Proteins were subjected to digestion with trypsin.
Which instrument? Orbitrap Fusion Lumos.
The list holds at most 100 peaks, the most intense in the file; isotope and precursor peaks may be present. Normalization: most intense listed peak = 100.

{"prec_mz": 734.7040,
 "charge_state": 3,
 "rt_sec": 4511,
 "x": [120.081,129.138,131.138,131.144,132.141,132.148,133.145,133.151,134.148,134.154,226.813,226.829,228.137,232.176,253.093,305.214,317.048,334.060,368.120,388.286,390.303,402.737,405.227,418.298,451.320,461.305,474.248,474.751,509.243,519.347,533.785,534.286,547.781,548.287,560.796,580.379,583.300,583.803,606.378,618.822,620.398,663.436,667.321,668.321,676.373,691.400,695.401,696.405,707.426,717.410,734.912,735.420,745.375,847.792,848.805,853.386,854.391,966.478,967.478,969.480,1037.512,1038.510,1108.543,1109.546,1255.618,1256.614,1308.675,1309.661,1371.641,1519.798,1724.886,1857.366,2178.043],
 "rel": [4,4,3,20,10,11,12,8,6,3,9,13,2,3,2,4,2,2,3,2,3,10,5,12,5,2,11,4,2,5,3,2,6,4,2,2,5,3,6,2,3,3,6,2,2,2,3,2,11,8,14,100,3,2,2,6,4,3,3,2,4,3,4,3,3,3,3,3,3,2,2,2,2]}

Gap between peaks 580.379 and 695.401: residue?
Gap: 115.022 | Match: aspartate (D) | Residue mass: 115.027

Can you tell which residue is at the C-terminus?
It is arginine (R).

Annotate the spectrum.
405.227: y3 +MVR; 667.321: y5 +FD; 853.386: y7 +AD; 966.478: y8 +I; 1037.512: y9 +A; 1108.543: y10 +A; 1255.618: y11 +F; 580.379: b2 +FK(tmtpro); 695.401: b3 +D; 474.248: b5(2+) +HD; 547.781: b6(2+) +F; 583.300: b7(2+) +A; 618.822: b8(2+) +A; 368.120: internal-DHD; 120.081: immonium F; 305.214: whole tag; 129.138: tag reporter; 131.138: tag reporter; 131.144: tag reporter; 132.141: tag reporter; 132.148: tag reporter; 133.145: tag reporter; 133.151: tag reporter; 134.148: tag reporter; 134.154: tag reporter; 474.751: b5(2+) isotope; 548.287: b6(2+) isotope; 583.803: b7(2+) isotope; 668.321: y5 isotope; 696.405: b3 isotope; 854.391: y7 isotope; 967.478: y8 isotope; 1038.510: y9 isotope; 1109.546: y10 isotope; 1256.614: y11 isotope

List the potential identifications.
  FK(tmtpro)DHDFAAIADFDMVR (high, 99%)

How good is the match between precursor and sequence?
Using the theoretical m/z of 734.7039, one obtains an error of +0.1 ppm.

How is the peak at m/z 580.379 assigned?
At m/z 580.379 the ion is b2, which denotes the first 2 residues (FK), charge 1+.

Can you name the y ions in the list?
y3, y5, y7, y8, y9, y10 and y11.